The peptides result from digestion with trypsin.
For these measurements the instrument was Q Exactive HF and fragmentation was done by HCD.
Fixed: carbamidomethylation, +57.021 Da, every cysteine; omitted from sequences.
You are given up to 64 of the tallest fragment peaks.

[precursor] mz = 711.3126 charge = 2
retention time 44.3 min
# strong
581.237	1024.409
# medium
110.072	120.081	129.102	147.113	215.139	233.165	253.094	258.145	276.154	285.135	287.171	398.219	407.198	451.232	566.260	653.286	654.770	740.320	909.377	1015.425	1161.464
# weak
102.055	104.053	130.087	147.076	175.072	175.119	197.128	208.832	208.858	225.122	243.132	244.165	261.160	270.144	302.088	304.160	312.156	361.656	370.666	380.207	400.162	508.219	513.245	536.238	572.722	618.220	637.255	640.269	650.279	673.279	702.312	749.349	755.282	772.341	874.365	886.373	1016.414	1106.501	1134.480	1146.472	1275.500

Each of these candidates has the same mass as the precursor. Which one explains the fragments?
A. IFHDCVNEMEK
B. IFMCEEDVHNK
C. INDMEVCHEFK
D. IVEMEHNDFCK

IFHDCVNEMEK, labeled A.

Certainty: confident, 99%
Marked peaks: imm E 102.055 | imm M 104.053 | imm H 110.072 | imm F 120.081 | y1-H2O 129.102 | y1-NH3 130.087 | y1 147.113 | a2 233.165 | int(HD) 253.094 | y2-H2O 258.145 | b2 261.160 | y2 276.154 | int(FH) 285.135 | b3-H2O 380.207 | b3 398.219 | int(FHD) 400.162 | y3 407.198 | b8++ 508.219 | b4 513.245 | y4 536.238 | y9-NH3++ 572.722 | y9++ 581.237 | y5 650.279 | y10++ 654.770 | b5 673.279 | prec-H2O++ 702.312 | y6 749.349 | b6 772.341 | y7 909.377 | b8 1015.425 | y8 1024.409 | b9 1146.472 | y9 1161.464 | b10 1275.500